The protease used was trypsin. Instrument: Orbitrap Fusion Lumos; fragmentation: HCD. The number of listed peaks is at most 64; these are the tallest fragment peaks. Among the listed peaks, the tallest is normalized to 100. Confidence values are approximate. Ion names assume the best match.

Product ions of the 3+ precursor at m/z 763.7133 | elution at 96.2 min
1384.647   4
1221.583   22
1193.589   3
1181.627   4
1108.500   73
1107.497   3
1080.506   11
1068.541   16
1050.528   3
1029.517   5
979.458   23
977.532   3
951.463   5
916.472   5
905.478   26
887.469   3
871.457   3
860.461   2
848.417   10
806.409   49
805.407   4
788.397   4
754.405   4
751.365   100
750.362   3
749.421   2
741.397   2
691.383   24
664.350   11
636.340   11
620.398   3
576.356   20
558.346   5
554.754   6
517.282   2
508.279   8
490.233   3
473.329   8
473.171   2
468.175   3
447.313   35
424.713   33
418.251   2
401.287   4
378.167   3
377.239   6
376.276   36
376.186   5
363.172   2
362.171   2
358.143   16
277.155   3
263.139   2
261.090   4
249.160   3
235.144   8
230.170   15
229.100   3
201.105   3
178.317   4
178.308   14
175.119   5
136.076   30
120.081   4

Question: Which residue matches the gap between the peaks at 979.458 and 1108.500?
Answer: Gap 129.042: glutamate (E), residue mass 129.043.

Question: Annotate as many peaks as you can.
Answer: y1+ +K(tmt) at 376.276; y2+ +A at 447.313; y3+ +E at 576.356; y4+ +D at 691.383; y5+ +D at 806.409; y6+ +V at 905.478; y7+ +Y at 1068.541; y8+ +I at 1181.627; b1+ +(tmt)-F at 377.239; b2+ +M at 508.279; b3+ +Q at 636.340; b4+ +D at 751.365; b5+ +P at 848.417; b6+ +M at 979.458; b7+ +E at 1108.500; b8+ +I at 1221.583; b9+ +Y at 1384.647; y3-H2O+ at 558.346; y5-H2O+ at 788.397; y6-H2O+ at 887.469; y7-H2O+ at 1050.528; a6+ at 951.463; a7+ at 1080.506; a8+ at 1193.589; internal-PM-CO at 201.105; internal-PM at 229.100; internal-YV-CO at 235.144; internal-IY-CO at 249.160; internal-ME at 261.090; internal-YV at 263.139; internal-IY at 277.155; internal-PME at 358.143; internal-YVD at 378.167; internal-DPME at 473.171; imm. F at 120.081; imm. Y at 136.076; cleaved tag at 230.170

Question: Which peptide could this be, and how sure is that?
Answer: (tmt)-FMQDPMEIYVDDEAK(tmt) (99%)

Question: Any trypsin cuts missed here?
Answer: Missed sites: 0.

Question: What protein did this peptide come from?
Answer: DEAD-box ATP-dependent RNA helicase 56 (RH56, Q9LFN6), residues 243 to 257 (shared; other genes: 2).

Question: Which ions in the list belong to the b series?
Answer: b1, b2, b3, b4, b5, b6, b7, b8 and b9.

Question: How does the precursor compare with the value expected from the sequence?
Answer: The theoretical m/z is 763.7110, which gives an error of +3.1 ppm.